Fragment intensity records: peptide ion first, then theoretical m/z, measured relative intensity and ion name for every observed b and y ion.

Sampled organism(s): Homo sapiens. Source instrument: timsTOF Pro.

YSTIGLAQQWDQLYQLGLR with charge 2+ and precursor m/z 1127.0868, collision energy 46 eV
{1618.834, 65%} y13|{1291.679, 76%} y10|{1263.600, 86%} b11|{1105.600, 62%} y9|{990.573, 37%} y8
{962.494, 90%} b9|{862.515, 67%} y7|{834.436, 55%} b8|{749.430, 68%} y6|{706.377, 10%} b7
{586.367, 56%} y5|{522.256, 97%} b5|{465.234, 100%} b4|{345.224, 86%} y3|{288.203, 93%} y2

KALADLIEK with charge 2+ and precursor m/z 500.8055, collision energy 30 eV
{872.509, 30%} y8|{854.498, 22%} b8|{725.456, 28%} b7|{688.388, 34%} y6|{617.350, 31%} y5
{612.372, 100%} b6|{389.239, 33%} y3|{384.261, 28%} b4|{276.155, 45%} y2

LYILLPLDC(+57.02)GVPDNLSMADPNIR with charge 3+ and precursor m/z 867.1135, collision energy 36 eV
{1105.551, 48%} y20^2|{826.544, 76%} b7|{816.403, 67%} y7|{685.363, 62%} y6|{616.407, 41%} b5
{614.326, 100%} y5|{452.221, 54%} y8^2

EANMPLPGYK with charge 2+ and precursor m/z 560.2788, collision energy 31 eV
{919.471, 21%} y8|{810.381, 10%} b8|{805.428, 30%} y7|{674.387, 71%} y6|{656.307, 12%} b6
{577.334, 26%} y5|{464.250, 100%} y4|{446.170, 15%} b4|{367.198, 22%} y3|{315.130, 18%} b3
{310.176, 15%} y2

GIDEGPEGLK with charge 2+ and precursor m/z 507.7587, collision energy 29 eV
{844.405, 100%} y8|{729.378, 18%} y7|{698.299, 16%} b7|{600.335, 67%} y6|{543.314, 35%} y5
{446.261, 31%} y4|{415.182, 23%} b4|{317.218, 38%} y3|{286.140, 25%} b3

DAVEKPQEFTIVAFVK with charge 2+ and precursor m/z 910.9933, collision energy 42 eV
{1575.805, 38%} b14|{1278.709, 36%} y11|{1258.631, 41%} b11|{1145.547, 43%} b10|{1053.598, 28%} y9
{924.555, 50%} y8|{897.431, 41%} b8|{768.389, 53%} b7|{676.439, 40%} y6|{640.330, 65%} b6
{563.355, 40%} y5|{415.182, 89%} b4|{286.140, 100%} b3

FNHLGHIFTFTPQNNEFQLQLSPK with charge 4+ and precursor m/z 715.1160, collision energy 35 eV
{1317.680, 51%} y11|{1315.658, 42%} b11|{1067.542, 68%} b9|{1022.987, 67%} b17^2|{960.551, 66%} y8
{819.426, 47%} b7|{813.483, 54%} y7|{706.342, 34%} b6|{685.424, 39%} y6|{659.344, 73%} y11^2
{658.333, 56%} b11^2|{534.275, 100%} b9^2|{483.751, 90%} b8^2|{444.282, 58%} y4

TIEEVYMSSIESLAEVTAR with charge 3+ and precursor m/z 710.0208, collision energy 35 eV
{1262.659, 46%} y12|{1175.627, 88%} y11|{1153.545, 39%} b10|{1088.595, 36%} y10|{1040.460, 99%} b9
{975.511, 50%} y9|{953.428, 52%} b8|{866.396, 37%} b7|{846.468, 97%} y8|{759.436, 100%} y7
{735.356, 50%} b6|{646.352, 97%} y6|{575.315, 70%} y5|{572.293, 70%} b5|{473.224, 71%} b4
{446.272, 79%} y4|{347.204, 19%} y3|{344.182, 79%} b3

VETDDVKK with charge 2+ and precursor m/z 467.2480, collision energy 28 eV
{834.420, 61%} y7|{705.378, 100%} y6|{604.330, 89%} y5|{489.303, 17%} y4|{275.208, 83%} y2